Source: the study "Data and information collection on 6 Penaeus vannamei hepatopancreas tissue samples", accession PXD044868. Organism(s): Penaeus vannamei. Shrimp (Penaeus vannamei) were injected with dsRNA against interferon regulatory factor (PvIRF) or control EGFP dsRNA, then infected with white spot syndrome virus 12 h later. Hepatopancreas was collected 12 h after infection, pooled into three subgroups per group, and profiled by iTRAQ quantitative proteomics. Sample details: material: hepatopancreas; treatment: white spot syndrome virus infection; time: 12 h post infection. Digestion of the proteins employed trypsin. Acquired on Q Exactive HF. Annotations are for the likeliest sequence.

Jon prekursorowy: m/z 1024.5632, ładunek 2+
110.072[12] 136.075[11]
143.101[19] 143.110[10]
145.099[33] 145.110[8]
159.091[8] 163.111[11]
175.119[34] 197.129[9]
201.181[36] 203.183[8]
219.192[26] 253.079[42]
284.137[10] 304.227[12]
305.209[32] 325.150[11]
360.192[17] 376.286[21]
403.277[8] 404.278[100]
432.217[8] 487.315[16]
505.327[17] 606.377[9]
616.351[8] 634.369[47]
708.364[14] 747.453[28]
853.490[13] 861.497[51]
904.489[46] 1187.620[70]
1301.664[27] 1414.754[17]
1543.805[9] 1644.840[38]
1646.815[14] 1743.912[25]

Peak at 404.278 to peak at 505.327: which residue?
The step is 101.049; threonine (T) has residue mass 101.048 and matches it.

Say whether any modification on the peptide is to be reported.
Yes, it carries an iTRAQ 8-plex tag on the N-terminus.

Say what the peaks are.
175.119	y(1) +R
432.217	y(3) +QE
708.364	y(5) +YI
904.489	y(7) +PV
1187.620	y(9) +PW
1301.664	y(10) +N
1414.754	y(11) +L
1543.805	y(12) +E
1644.840	y(13) +T
404.278	b(1) +(itraq8)-V
505.327	b(2) +T
634.369	b(3) +E
747.453	b(4) +L
861.497	b(5) +N
487.315	b(2)-H2O
616.351	b(3)-H2O
376.286	a(1)
606.377	a(3)
197.129	internal-PV
284.137	internal-PW
360.192	internal-PVY
136.075	immonium Y
159.091	immonium W

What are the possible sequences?
(itraq8)-VTELNPWPVYIQER
Confidence: very strong, 99%
Other contenders: none

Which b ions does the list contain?
b1, b2, b3, b4 and b5.

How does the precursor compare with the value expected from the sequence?
The calculated m/z equals 1024.5595; accordingly, the error equals +3.6 ppm.